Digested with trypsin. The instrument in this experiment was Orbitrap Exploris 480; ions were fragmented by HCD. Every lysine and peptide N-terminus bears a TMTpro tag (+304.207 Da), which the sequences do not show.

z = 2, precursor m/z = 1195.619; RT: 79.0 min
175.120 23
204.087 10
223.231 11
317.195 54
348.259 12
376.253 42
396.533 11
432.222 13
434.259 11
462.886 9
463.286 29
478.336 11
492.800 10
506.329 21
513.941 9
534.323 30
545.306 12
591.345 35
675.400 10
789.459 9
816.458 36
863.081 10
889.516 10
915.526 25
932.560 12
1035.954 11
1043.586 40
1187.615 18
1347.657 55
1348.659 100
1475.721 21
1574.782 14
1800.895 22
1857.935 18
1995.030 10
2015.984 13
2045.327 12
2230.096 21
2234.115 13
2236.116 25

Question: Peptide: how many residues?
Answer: Its length is 22 residues.

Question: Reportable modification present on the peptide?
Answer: None to report.

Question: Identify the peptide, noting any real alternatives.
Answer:
#1 ASAGPQVQPSTSASSANLDAAR: very strong

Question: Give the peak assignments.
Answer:
y14: 1347.657
y3: 317.195
b1: 376.253
b8: 1043.586
b6: 816.458
b4: 591.345
b3: 534.323
b2: 463.286
b7: 915.526
y1: 175.120
a3: 506.329
y15: 1475.721
y16: 1574.782
y4: 432.222
a1: 348.259
y5: 545.306

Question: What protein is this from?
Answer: Zinc finger protein 830 (Znf830, Q8R1N0), residues 118 to 139 (shared; other genes: 1).

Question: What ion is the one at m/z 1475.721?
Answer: Peak at m/z 1475.721, assigned y15: the last 15 residues (QPSTSASSANLDAAR), charge 1+.

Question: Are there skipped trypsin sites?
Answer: It has none.

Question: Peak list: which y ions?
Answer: y1, y3, y4, y5, y14, y15 and y16.